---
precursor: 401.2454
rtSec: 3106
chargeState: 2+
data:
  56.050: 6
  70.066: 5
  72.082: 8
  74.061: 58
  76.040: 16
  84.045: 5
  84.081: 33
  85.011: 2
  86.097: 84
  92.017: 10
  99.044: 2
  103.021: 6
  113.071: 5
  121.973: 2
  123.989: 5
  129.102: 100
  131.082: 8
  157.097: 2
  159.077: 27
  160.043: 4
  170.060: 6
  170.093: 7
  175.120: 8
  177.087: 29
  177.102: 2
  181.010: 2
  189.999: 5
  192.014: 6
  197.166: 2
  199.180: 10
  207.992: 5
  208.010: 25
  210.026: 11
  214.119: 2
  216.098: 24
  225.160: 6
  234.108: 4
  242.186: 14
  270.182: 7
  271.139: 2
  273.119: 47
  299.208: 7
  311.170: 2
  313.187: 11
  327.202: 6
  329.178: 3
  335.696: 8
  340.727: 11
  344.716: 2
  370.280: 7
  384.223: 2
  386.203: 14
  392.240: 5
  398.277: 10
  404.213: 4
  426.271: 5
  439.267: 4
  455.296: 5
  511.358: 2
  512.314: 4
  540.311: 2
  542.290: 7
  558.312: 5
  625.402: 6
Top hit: LKGVLGGTG
Assignment confidence: 99%
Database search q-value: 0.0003
Order taken from the database: L1-K2
Peak annotations: 72.082: immonium V; 74.061: immonium T; 76.040: y1; 84.081: immonium K-NH3; 86.097: immonium L/I; 129.102: int. GV-CO; 157.097: int. GV; 159.077: y2-H2O; 177.087: y2; 216.098: y3-H2O; 225.160: b2-NH3; 234.108: y3; 242.186: b2; 270.182: int. GVL; 273.119: y4-H2O; 299.208: b3; 327.202: int. GVLG; 335.696: y8-H2O++; 370.280: a4; 386.203: y5-H2O; 392.240: p-H2O++; 398.277: b4; 404.213: y5; 511.358: b5; 542.290: y7-H2O; 625.402: b7

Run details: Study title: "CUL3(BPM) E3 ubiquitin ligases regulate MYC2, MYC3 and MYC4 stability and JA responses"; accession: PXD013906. Origin (species): Arabidopsis thaliana. The sample: material: seedlings; genotype: 35S:GFP-BPM6 overexpression; extract: co-immunoprecipitation. Protein digestion was performed with trypsin. The peptides were measured on Q Exactive.